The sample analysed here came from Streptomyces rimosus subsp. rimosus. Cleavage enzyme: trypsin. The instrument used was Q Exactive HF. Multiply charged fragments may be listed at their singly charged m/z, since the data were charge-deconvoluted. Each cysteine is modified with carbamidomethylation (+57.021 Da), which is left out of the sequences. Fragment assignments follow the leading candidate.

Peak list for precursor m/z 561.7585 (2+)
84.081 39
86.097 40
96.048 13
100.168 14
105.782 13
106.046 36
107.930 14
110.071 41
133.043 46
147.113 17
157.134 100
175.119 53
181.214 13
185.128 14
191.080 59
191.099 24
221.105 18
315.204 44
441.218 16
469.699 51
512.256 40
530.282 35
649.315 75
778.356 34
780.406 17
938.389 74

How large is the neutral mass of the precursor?
(m/z − 1.00728) × 2 = 1121.502 Da.

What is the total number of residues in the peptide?
Number of residues: 9.

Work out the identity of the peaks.
175.119: y1 +R, 441.218: y3 +HE, 512.256: y4 +A, 649.315: y5 +H, 778.356: y6 +E, 938.389: y7 +C, 469.699: y7++, 185.128: b2 +AI, 157.134: a2, 86.097: imm. L/I, 110.071: imm. H, 133.043: imm. C(cam)

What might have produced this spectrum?
AICEHAHER [firm]

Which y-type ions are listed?
y1, y3, y4, y5, y6 and y7.

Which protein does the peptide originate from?
Low specificity L-threonine aldolase (ltaE, A0ABY3ZD39), residues 169 to 177.